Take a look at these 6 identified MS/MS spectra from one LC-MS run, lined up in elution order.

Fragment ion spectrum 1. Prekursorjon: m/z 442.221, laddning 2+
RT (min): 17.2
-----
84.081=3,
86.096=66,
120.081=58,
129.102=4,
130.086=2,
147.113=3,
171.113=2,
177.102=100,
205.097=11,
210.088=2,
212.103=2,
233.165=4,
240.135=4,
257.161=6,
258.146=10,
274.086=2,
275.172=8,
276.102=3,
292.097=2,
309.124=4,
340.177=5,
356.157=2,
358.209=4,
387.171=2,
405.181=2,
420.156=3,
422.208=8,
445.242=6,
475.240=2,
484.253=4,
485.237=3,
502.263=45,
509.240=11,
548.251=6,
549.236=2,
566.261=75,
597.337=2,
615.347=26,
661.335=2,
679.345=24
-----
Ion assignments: 147.113 y1 | 275.172 y2 | 422.208 y3 | 509.240 y4 | 566.261 y5 | 679.345 y6 | 340.177 y6(2+) | 205.097 b2 | 129.102 y1-18 | 130.086 y1-17 | 257.161 y2-18 | 258.146 y2-17 | 358.209 y3-64 | 405.181 y3-17 | 445.242 y4-64 | 502.263 y5-64 | 548.251 y5-18 | 549.236 y5-17 | 615.347 y6-64 | 661.335 y6-18 | 177.102 a2 | 171.113 internal-IG | 274.086 internal-GSM[+15.9949]-18 | 276.102 internal-M[+15.9949]Q | 292.097 internal-GSM[+15.9949] | 420.156 internal-GSM[+15.9949]Q | 84.081 imm. K-17 | 86.096 imm. L/I | 120.081 imm. F
ID: GFIGSM[+15.9949]QK
P(correct): 99%
Chemical formula: C38H62N10O12S; Intensity explained: 94%; Source protein: Protein RETICULATA, chloroplastic (KIW84_034296, A0A9D4Y2F9)

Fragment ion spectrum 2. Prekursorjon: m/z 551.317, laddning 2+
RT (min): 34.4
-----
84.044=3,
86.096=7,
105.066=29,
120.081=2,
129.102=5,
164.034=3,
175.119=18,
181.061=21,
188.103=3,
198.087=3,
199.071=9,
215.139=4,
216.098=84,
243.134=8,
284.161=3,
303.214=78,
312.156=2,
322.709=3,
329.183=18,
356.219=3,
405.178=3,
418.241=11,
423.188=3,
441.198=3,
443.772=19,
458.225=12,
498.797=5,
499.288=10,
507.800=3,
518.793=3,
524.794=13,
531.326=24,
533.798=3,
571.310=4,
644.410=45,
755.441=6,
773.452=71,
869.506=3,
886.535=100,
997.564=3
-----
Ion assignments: 175.119 y1 | 303.214 y2 | 418.241 y3 | 531.326 y4 | 644.410 y5 | 322.709 y5(2+) | 773.452 y6 | 886.535 y7 | 443.772 y7(2+) | 507.800 y8(2+) | 216.098 b2 | 329.183 b3 | 458.225 b4 | 571.310 b5 | 755.441 y6-18 | 869.506 y7-17 | 997.564 y8-17 | 498.797 y8-18(2+) | 499.288 y8-17(2+) | 198.087 b2-18 | 199.071 b2-17 | 312.156 b3-17 | 441.198 b4-17 | 188.103 a2 | 215.139 internal-LE-28 | 243.134 internal-LE | 356.219 internal-LEI | 84.044 imm. E-18 | 86.096 imm. L/I
ID: SQLEILDKR
P(correct): 99%
Chemical formula: C47H84N14O16; Intensity explained: 87%; Source protein: Uncharacterized protein (KIW84_061605, A0A9D4W4R7)

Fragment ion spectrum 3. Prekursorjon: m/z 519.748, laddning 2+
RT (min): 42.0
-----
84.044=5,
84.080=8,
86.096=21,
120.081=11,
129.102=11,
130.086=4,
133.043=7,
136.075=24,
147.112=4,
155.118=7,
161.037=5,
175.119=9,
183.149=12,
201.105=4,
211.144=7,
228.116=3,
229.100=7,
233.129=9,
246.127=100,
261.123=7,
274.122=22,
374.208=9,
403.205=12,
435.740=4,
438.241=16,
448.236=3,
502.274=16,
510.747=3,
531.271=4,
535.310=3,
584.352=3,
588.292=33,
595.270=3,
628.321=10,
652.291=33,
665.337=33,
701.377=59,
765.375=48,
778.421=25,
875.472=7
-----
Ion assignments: 175.119 y1 | 448.236 y3 | 595.270 y4 | 652.291 y5 | 765.375 y6 | 274.122 b2 | 531.271 y4-64 | 588.292 y5-64 | 701.377 y6-64 | 133.043 a1 | 246.127 a2 | 510.747 parent-18(2+) | 86.096 imm. L/I
ID: C[+57.0215]IIGM[+15.9949]C[+57.0215]LR
P(correct): 99%
Chemical formula: C41H75N13O12S3; Intensity explained: 57%; Source protein: PROP1-like PPR domain-containing protein (KIW84_074136, A0A9D4VTC2)

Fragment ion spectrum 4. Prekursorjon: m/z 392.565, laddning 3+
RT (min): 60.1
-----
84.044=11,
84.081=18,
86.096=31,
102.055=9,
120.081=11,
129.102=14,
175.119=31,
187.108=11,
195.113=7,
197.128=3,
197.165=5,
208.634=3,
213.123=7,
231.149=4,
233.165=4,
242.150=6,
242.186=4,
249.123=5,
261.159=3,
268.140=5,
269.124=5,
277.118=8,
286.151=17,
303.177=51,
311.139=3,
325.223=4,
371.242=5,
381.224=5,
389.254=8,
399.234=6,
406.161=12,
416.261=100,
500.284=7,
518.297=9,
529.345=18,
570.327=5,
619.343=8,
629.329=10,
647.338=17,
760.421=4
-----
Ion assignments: 175.119 y1 | 303.177 y2 | 416.261 y3 | 208.634 y3(2+) | 529.345 y4 | 242.186 b2 | 389.254 b3 | 518.297 b4 | 647.338 b5 | 760.421 b6 | 286.151 y2-17 | 399.234 y3-17 | 371.242 b3-18 | 500.284 b4-18 | 629.329 b5-18 | 619.343 a5 | 233.165 internal-LF-28 | 242.150 internal-LQ | 249.123 internal-FE-28 | 261.159 internal-LF | 277.118 internal-FE | 406.161 internal-FEE | 84.044 imm. E-18 | 84.081 imm. K-17 | 86.096 imm. L/I | 102.055 imm. E | 120.081 imm. F
ID: KLFEEILQR
P(correct): 99%
Chemical formula: C54H90N14O15; Intensity explained: 84%; Source protein: Chloroplast lumen common family protein (KIW84_031785, A0A9D5B0S9)

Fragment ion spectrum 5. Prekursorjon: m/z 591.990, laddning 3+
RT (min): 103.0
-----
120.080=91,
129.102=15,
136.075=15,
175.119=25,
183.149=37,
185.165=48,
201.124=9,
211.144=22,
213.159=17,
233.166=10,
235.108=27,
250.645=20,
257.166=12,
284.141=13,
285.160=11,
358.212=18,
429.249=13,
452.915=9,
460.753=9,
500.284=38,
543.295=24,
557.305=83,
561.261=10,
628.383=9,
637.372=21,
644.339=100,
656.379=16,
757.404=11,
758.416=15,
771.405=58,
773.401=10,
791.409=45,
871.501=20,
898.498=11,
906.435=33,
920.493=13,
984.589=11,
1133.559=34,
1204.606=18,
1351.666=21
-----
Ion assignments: 175.119 y1 | 500.284 y4 | 250.645 y4(2+) | 557.305 y5 | 644.339 y6 | 791.409 y7 | 906.435 y8 | 1133.559 y11 | 1204.606 y12 | 1351.666 y13 | 213.159 b2 | 773.401 y7-18 | 185.165 a2 | 183.149 internal-IP-28 | 211.144 internal-IP | 235.108 internal-FS | 358.212 internal-PIF | 429.249 internal-PIFA | 543.295 internal-PIFAGG | 120.080 imm. F
ID: VIPIFAGGLDFSGPVER
P(correct): 99%
Chemical formula: C83H128N20O23; Intensity explained: 71%; Source protein: magnesium chelatase (KIW84_062817, A0A9D4W9D3)

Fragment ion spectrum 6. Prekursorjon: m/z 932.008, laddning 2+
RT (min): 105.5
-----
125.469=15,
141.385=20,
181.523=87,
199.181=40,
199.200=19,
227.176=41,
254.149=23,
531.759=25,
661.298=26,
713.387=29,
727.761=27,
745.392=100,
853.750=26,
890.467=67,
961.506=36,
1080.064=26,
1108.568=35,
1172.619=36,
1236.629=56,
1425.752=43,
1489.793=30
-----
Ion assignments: 890.467 y8 | 961.506 y9 | 1108.568 y10 | 1236.629 y12 | 1489.793 y15 | 745.392 y15(2+) | 227.176 b2 | 713.387 y15-64(2+) | 199.181 a2 | 254.149 internal-PGV
ID: LIFPGVGAFAPAM[+15.9949]EVLSK
P(correct): 90%
Chemical formula: C88H139N19O23S; Intensity explained: 57%; Source protein: Imidazole glycerol phosphate synthase hisHF (KIW84_054929, A0A9D4WXC4)

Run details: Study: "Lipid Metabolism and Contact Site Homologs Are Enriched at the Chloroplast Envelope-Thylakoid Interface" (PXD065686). Sample organism: Lathyrus oleraceus. Enzyme: trypsin. Instrument used: Orbitrap Eclipse.